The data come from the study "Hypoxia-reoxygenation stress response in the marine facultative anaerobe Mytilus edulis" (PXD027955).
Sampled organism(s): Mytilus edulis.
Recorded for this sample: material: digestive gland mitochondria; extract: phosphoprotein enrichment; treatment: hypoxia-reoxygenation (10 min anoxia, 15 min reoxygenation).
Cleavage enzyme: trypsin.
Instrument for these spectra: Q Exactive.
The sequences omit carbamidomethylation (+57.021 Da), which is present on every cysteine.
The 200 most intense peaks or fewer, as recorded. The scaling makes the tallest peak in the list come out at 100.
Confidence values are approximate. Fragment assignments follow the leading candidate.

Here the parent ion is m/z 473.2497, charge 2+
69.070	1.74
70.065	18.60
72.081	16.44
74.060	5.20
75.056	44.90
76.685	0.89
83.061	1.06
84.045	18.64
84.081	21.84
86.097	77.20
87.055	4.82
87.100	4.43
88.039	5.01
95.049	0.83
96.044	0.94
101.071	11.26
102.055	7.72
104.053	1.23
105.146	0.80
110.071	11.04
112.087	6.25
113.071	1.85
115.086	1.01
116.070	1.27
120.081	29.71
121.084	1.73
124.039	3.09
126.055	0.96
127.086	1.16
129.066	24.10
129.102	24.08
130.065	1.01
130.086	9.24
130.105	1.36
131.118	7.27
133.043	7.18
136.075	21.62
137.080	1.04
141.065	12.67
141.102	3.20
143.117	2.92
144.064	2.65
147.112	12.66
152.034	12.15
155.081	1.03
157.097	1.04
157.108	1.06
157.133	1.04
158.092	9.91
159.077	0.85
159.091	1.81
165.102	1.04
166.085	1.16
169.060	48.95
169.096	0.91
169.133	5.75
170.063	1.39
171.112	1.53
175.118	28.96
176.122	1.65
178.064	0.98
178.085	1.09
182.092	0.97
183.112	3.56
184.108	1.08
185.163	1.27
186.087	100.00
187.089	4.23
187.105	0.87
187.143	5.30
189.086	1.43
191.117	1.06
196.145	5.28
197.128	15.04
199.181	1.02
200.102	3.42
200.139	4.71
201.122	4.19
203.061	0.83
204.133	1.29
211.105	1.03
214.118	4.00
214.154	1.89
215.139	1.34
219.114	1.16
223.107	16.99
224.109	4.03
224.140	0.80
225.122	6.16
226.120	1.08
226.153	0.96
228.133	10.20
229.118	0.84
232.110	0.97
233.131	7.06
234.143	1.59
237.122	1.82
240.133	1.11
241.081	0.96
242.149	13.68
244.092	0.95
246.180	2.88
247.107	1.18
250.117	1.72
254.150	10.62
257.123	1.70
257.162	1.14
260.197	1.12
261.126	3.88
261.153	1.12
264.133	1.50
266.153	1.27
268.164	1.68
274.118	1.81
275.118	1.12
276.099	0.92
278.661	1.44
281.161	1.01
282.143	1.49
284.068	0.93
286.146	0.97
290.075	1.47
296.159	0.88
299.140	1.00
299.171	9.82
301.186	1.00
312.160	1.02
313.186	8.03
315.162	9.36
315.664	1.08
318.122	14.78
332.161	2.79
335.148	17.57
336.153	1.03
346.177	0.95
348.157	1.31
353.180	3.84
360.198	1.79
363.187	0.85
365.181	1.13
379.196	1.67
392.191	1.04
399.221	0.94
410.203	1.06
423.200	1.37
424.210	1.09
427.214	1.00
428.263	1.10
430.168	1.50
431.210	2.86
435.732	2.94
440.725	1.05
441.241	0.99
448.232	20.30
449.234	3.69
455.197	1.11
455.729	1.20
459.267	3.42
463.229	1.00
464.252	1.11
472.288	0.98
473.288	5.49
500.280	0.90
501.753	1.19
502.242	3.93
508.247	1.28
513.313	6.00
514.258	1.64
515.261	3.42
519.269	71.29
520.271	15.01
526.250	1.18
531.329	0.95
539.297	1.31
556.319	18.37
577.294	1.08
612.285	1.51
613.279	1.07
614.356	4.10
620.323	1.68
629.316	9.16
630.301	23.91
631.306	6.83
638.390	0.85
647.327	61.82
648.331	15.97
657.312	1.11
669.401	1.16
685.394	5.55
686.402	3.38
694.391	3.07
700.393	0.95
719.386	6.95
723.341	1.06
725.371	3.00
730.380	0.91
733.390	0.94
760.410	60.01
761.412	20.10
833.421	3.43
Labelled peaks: 186.087 b2, 86.097 Imm-L/I, 519.269 y4, 647.327 y5, 760.410 y6, 169.060 b2-NH3, 175.118 y1, 630.301 y5-NH3, 448.232 y3, 761.412 y6 isotope, 84.045 Imm-Q-NH3, 335.148 y2, 648.331 y5 isotope, 520.271 y4 isotope, 318.122 y2-NH3, 242.149 QL internal, 101.071 Imm-Q, 158.092 a2, 299.171 b3, 313.186 LQA internal, 133.043 Imm-C(cam), 631.306 y5-NH3 isotope, 112.087 Imm-R-NH3, 87.100 Imm-L/I isotope, 187.089 b2 isotope, 502.242 y4-NH3, 449.234 y3 isotope, 200.102 QA internal, 431.210 y3-NH3, 214.154 QL-CO internal, 274.118 LC internal, 176.122 y1 isotope, 282.143 b3-NH3, 170.063 b2-NH3 isotope, 410.203 b4-NH3, 157.108 y1-H2O, 336.153 y2 isotope, 281.161 b3-H2O, 441.241 QLQA internal
Possible identities:
#1 GQLQALCR (confident)
Theoretical neutral mass: 944.4862 Da
Precursor mass error: -1.4 ppm
Cleavages seen: 6 of 7
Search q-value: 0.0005
From protein: Mitochondrial proton/calcium exchanger protein (MEDL_37658, A0A8S3T1Q3)
Location: 288-295
Organism: Mytilus edulis
Order not fixed by the main ion series: G1-Q2